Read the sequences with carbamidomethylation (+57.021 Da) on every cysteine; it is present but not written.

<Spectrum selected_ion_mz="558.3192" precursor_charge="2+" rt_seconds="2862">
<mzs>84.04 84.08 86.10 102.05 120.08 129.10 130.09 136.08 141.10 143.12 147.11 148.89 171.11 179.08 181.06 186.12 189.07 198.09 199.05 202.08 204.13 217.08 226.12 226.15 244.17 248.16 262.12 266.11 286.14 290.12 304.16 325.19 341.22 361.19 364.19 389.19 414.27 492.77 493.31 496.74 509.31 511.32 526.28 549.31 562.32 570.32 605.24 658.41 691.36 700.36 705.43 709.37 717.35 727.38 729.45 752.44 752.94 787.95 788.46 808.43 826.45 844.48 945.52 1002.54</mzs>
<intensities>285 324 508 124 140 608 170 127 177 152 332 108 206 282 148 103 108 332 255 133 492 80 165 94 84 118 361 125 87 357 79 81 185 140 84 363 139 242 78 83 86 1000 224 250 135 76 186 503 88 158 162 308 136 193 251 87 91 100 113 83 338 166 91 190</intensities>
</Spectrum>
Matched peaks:
147.11: y1 +K
248.16: y2 +T
658.41: y6
729.45: y7 +A
844.48: y8 +D
945.52: y9 +T
1002.54: y10 +G
171.11: b2 +LG
129.10: y1-H2O
130.09: y1-NH3
492.77: y10-H2O++
143.12: a2
244.17: a3
549.31: prec-H2O++
84.08: immonium K-NH3
86.10: immonium L/I
Top hit: LGTDAPSIITK (very high)
Modified residues: none
Chemical formula: C49H86N12O17
Calculated mass: 1114.6234 Da
Intensity explained: 32%
Backbone bonds with an ion: 7 of 10
Protein: Allene oxide synthase (aos, Q3LI85)
Taxon: Pisum sativum
Observed mass: 1114.624 Da
Order taken from the database: P6-I9

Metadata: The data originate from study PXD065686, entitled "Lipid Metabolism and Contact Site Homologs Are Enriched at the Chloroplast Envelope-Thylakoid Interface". The analysed material came from Lathyrus oleraceus. Conditions of this sample: material: chloroplast membrane fraction; extract: sucrose gradient membrane fraction, in-gel tryptic digest. Cleaved with trypsin. Instrument for these spectra: Orbitrap Eclipse.